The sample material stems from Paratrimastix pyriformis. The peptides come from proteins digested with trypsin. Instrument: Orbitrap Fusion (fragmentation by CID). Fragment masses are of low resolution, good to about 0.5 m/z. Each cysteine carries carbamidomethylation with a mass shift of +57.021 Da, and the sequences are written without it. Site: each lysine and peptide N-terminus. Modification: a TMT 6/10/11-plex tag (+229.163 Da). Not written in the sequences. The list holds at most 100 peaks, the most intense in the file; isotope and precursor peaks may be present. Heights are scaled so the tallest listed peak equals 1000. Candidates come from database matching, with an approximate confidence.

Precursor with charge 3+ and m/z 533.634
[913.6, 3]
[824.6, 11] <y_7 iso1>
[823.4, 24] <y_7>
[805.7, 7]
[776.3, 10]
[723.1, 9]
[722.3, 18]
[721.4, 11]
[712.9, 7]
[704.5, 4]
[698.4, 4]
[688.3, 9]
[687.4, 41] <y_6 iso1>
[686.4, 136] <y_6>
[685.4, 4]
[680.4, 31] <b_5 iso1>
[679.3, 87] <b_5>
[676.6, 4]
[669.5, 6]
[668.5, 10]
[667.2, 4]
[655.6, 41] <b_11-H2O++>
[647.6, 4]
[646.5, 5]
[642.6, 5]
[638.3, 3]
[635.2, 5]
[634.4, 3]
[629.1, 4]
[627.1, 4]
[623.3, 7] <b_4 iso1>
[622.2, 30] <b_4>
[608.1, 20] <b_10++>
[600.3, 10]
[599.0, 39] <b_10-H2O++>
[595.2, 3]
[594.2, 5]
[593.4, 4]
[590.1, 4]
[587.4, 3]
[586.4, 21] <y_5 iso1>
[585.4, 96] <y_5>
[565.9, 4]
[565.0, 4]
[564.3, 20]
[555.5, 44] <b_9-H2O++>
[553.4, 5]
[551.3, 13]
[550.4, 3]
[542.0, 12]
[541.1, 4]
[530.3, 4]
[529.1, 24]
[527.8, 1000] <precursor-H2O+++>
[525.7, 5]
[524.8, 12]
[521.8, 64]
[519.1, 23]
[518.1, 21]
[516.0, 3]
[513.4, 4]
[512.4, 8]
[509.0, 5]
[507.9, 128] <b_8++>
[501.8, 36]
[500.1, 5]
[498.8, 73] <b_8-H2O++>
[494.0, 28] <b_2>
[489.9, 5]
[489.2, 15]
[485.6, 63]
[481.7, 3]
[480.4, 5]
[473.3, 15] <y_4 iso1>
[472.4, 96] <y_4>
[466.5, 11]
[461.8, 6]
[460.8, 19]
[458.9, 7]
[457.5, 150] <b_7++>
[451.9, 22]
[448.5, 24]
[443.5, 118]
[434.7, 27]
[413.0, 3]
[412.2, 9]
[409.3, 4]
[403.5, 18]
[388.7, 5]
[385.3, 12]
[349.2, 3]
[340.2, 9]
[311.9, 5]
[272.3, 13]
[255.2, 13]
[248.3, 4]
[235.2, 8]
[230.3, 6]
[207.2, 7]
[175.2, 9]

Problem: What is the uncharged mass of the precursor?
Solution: It comes to 1597.880 Da, via (m/z − 1.00728) × 3.

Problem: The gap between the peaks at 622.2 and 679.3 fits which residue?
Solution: The spacing of 57.1 matches glycine (G), whose residue mass is 57.0.

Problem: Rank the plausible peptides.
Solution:
1. TYGAGPHTISIPR (0.99)